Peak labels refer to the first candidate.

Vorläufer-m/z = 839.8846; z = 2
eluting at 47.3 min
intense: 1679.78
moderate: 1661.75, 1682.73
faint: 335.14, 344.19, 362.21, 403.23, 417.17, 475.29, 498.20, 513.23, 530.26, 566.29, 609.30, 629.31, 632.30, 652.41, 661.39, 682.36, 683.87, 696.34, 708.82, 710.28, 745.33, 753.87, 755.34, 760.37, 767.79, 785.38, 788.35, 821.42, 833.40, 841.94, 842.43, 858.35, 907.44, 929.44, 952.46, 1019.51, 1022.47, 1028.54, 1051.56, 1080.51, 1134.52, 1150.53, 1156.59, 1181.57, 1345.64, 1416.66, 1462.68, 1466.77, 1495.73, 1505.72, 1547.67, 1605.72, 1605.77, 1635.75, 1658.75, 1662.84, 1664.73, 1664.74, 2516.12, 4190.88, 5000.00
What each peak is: 362.21: y3; 475.29: y4; 952.46: y8; 1080.51: y9; 1181.57: y10; 335.14: b3; 498.20: b4; 344.19: y3-H2O; 745.33: y12-H2O++; 1547.67: y13-NH3; 710.28: b6-NH3
Assignment: NGYYTQM[+15.9949]C[+57.0215]AVIQSK - 0.90
PTMs: oxidation on M7 and carbamidomethylation on C8
Mass error: +3.3 ppm
Explained intensity: 16%
Backbone bonds with an ion: 6 of 13
Neutral mass: 1677.755 Da
Stretches of unproven order: N1-Y3, M7-V10, Q12-K14

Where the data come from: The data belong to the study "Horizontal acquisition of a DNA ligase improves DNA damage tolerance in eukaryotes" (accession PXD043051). Taxon: Adineta vaga. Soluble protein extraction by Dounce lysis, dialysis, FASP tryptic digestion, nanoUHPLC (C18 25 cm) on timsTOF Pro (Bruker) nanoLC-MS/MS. The sample: material: whole animal soluble protein extract. Enzyme used for proteolysis: trypsin. Measurements were performed with timsTOF Pro as the instrument.